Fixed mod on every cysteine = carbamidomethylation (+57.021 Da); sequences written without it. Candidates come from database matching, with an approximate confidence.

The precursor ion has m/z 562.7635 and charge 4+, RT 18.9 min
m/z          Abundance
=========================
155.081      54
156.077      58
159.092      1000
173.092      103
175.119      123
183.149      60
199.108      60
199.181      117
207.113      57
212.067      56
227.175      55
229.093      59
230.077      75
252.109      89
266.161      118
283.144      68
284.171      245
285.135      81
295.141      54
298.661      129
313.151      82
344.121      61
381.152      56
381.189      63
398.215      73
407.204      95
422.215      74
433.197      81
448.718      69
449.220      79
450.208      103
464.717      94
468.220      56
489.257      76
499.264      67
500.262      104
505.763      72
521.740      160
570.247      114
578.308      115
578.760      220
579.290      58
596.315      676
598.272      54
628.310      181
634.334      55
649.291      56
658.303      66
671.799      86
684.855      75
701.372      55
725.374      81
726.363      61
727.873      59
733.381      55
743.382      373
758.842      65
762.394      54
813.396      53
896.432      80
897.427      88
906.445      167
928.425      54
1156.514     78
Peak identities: 284.171 y2 +HK; 398.215 y3 +N; 499.264 y4 +T; 596.315 y5 +P; 298.661 y5^2; 743.382 y6 +F; 906.445 y7 +Y; 500.262 b4; 813.396 b8; 407.204 b8^2; 928.425 b9 +N(deam); 464.717 b9^2; 521.740 b10^2 +N; 1156.514 b11 +N; 578.760 b11^2; 671.799 b12^2 +W; 266.161 y2-H2O; 381.189 y3-NH3; 578.308 y5-H2O; 579.290 y5-NH3; 725.374 y6-H2O; 726.363 y6-NH3; 199.108 b2-NH3; 570.247 b11-NH3^2; 229.093 internal NN; 230.077 internal N(deam)N; 252.109 internal NH; 285.135 internal FH; 295.141 internal PTN-H2O; 313.151 internal PTN; 344.121 internal N(deam)NN; 450.208 internal PTNH; 159.092 imm W
Sequence: SKFHGNAAN(deam)NNWYFPTNHK
Estimated confidence: 0.90
Chemical formula: C102H138N30O29
Precursor mass error: +0.1 ppm
Backbone bonds with an ion: 11 of 18
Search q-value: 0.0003
Protein: Exported protein, putative phage protein (VSAL_I1922, B6EGM7)
Location: 438-456
Species: Aliivibrio salmonicida
Stretches of unproven order: S1-H4, G5-A8, H18-K19

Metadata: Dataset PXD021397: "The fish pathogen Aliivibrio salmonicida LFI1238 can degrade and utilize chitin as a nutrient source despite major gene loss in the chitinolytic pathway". The sample was taken from Aliivibrio salmonicida LFI1238. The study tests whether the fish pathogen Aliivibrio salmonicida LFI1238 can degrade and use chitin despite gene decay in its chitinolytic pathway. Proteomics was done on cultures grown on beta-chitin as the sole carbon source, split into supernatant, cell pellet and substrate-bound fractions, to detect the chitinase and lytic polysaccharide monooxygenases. Proteins were subjected to digestion with trypsin. Mass spectrometer: Q Exactive. Fragmentation method: HCD.